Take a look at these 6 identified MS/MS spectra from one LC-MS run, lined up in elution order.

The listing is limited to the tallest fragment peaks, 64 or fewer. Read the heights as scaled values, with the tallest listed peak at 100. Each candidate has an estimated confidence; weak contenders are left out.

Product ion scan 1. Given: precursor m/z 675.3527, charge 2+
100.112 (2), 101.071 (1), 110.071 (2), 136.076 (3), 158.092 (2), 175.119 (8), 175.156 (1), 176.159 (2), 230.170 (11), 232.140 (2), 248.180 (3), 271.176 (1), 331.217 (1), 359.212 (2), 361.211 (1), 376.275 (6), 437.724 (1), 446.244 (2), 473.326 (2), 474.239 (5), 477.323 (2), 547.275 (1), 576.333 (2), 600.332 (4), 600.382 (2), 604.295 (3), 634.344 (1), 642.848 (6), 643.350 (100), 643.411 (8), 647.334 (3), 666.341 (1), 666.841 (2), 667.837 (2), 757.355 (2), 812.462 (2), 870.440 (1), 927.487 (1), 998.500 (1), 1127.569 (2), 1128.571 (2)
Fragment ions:
- 175.119: y1
- 600.382: y5
- 359.212: b1
- 474.239: b2
- 158.092: y1-NH3
- 271.176: y2-NH3
- 812.462: y7-CH4SO
- 927.487: y8-CH4SO
- 757.355: b5-CH4SO
- 870.440: b6-CH4SO
- 998.500: b7-CH4SO
- 331.217: a1
- 446.244: a2
- 643.350: prec-CH4SO²⁺
- 666.341: prec-H2O²⁺
- 666.841: prec-NH3²⁺
- 101.071: imm(Q)
- 230.170: intact tag
Interpretation: [+229.1629]-EDM[+15.9949]EALQLR 90%

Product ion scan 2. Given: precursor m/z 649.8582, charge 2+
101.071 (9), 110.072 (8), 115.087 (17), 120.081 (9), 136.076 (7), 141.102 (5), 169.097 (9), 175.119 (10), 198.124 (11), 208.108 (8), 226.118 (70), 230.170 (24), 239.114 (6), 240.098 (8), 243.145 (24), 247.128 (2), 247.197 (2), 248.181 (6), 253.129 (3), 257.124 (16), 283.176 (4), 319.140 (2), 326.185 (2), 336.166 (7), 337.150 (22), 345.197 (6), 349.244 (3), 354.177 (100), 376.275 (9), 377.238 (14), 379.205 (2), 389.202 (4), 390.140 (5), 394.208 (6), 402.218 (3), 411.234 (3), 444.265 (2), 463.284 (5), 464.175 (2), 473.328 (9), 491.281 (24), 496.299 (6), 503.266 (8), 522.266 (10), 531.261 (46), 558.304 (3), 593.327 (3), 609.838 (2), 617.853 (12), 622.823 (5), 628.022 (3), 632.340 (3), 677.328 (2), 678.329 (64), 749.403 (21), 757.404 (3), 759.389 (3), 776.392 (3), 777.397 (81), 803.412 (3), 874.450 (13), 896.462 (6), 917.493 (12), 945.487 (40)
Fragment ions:
- 175.119: y1
- 496.299: y4
- 444.265: b2
- 803.412: b5
- 874.450: b6
- 110.072: imm(H)
- 230.170: intact tag
Interpretation: [+229.1629]-VDMLDALHR 90%

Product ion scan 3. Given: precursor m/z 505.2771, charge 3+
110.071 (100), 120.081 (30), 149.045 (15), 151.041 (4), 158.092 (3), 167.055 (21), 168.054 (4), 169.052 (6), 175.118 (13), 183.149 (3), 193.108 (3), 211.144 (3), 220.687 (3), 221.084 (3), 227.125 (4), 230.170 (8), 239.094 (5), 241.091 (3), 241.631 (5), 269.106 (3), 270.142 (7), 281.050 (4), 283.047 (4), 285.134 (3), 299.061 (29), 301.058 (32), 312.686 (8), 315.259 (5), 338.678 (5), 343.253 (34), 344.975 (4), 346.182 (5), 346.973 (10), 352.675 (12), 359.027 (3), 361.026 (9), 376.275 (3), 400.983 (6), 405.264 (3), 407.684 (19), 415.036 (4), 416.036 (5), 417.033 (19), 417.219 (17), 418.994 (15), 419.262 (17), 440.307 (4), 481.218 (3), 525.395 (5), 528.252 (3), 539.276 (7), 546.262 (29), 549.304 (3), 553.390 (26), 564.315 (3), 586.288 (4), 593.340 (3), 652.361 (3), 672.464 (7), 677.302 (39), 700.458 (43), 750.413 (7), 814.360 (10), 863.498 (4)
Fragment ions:
- 175.118: y1
- 346.182: y3
- 417.219: y4
- 546.262: y5
- 677.302: y6
- 814.360: y7
- 407.684: y7²⁺
- 481.218: y8²⁺
- 586.288: y10²⁺
- 343.253: b1
- 440.307: b2
- 553.390: b3
- 700.458: b4
- 419.262: b5²⁺
- 549.304: b7²⁺
- 158.092: y1-NH3
- 528.252: y5-H2O
- 315.259: a1
- 525.395: a3
- 672.464: a4
- 183.149: int(PI-CO)
- 211.144: int(PI)
- 269.106: int(HM)
- 285.134: int(FH)
- 110.071: imm(H)
- 120.081: imm(F)
- 230.170: intact tag
Interpretation: [+229.1629]-IPIFHMEAGNR 99%
Looks chimeric with: [+229.1629]-DHGIISVEFIR (3+, m/z 505.62): b3 539.276, y4 564.315, b4 652.361, y6 750.413, y7 863.498

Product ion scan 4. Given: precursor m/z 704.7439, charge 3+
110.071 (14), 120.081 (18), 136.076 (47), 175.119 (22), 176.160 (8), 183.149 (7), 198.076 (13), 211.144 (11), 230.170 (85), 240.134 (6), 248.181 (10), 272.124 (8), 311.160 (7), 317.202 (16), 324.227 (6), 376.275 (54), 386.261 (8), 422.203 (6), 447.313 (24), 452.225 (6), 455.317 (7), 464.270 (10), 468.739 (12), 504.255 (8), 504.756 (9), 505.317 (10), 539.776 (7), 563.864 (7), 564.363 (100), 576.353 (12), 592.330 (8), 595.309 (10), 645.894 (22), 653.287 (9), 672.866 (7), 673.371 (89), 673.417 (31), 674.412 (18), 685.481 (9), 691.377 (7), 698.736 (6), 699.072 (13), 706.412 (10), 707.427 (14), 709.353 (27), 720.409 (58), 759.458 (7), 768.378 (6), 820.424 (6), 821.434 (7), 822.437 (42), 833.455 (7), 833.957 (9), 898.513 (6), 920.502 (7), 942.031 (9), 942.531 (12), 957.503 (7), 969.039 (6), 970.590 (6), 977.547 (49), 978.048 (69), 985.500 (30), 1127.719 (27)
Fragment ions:
- 376.275: y1
- 447.313: y2
- 576.353: y3
- 1127.719: y6
- 564.363: y6²⁺
- 645.894: y7²⁺
- 759.458: y9²⁺
- 898.513: y11²⁺
- 317.202: b1
- 464.270: b2
- 595.309: b3
- 709.353: b4
- 822.437: b5
- 985.500: b6
- 720.409: b8²⁺
- 833.455: b10²⁺
- 957.503: a6
- 698.736: prec-H2O³⁺
- 699.072: prec-NH3³⁺
- 455.317: int(PK[+229.1629])
- 120.081: imm(F)
- 136.076: imm(Y)
- 230.170: intact tag
- 833.957: b10²⁺ M+1
Interpretation: [+229.1629]-SFMNLYPK[+229.1629]PEAK[+229.1629] 99%

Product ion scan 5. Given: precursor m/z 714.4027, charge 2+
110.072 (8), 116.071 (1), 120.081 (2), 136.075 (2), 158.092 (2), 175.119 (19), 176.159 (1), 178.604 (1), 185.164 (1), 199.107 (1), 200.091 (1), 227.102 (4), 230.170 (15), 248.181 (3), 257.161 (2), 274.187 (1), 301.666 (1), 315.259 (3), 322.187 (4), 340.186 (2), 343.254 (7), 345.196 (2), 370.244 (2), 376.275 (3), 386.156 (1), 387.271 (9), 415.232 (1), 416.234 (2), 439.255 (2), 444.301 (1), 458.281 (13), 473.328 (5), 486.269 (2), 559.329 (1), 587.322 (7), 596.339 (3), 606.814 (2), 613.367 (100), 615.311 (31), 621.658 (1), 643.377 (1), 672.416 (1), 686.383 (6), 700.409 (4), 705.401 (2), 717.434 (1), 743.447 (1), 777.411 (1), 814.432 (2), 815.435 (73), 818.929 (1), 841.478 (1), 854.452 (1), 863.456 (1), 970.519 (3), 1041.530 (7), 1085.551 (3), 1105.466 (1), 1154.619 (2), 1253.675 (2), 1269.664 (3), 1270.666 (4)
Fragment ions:
- 175.119: y1
- 274.187: y2
- 387.271: y3
- 613.367: y5
- 841.478: y7
- 970.519: y8
- 1085.551: y9
- 343.254: b1
- 458.281: b2
- 587.322: b3
- 700.409: b4
- 815.435: b5
- 1041.530: b7
- 1154.619: b8
- 1253.675: b9
- 158.092: y1-NH3
- 257.161: y2-NH3
- 370.244: y3-NH3
- 596.339: y5-NH3
- 315.259: a1
- 559.329: a3
- 672.416: a4
- 705.401: prec-H2O²⁺
- 199.107: int(PE-CO)
- 227.102: int(PE)
- 340.186: int(PEL)
- 439.255: int(PELV)
- 230.170: intact tag
Interpretation: [+229.1629]-LDELDPELVR 99%

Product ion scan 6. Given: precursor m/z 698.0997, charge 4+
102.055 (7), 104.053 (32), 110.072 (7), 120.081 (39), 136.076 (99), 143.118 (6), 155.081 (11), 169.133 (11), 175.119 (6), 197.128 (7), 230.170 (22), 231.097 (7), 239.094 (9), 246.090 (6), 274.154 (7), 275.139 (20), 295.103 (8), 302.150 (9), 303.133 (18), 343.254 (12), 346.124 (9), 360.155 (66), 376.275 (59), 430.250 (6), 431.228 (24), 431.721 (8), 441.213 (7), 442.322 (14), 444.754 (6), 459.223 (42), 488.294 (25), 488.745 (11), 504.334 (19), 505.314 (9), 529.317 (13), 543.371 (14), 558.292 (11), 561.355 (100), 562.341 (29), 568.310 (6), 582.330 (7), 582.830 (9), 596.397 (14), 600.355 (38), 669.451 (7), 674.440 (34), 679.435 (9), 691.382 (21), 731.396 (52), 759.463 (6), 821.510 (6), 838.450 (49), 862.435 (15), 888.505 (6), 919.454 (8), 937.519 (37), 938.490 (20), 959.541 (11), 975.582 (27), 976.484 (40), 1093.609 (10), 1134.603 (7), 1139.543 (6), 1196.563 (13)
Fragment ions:
- 376.275: y1
- 504.334: y2
- 561.355: y3
- 674.440: y4
- 821.510: y5
- 975.582: y7
- 488.294: y7²⁺
- 568.310: y8²⁺
- 430.250: b2
- 529.317: b3
- 600.355: b4
- 731.396: b5
- 862.435: b6
- 919.454: b7
- 976.484: b8
- 1139.543: b9
- 1196.563: b10
- 155.081: int(PG)
- 231.097: int(TE)
- 246.090: int(MGG)
- 302.150: int(PGF)
- 346.124: int(TED)
- 102.055: imm(E)
- 104.053: imm(M)
- 120.081: imm(F)
- 136.076: imm(Y)
- 230.170: intact tag
Interpretation: [+229.1629]-EAVAMMGGYGITEDC[+57.0215]PGFLGQK[+229.1629] 99%

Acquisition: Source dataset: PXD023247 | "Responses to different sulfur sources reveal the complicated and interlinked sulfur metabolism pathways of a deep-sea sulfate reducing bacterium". The sample derives from Oceanidesulfovibrio marinus. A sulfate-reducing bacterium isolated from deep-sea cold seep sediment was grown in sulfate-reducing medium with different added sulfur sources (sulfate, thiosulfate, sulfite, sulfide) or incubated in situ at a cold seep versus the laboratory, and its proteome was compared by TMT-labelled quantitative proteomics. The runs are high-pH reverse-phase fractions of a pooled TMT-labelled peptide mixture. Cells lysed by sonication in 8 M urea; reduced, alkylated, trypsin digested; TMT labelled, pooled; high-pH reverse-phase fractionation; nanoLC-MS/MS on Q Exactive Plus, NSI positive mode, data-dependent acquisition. Sample conditions: run type: fraction series; strain: CS1; material: cells. Protease used: trypsin. MS/MS on Q Exactive Plus, fragmentation by HCD.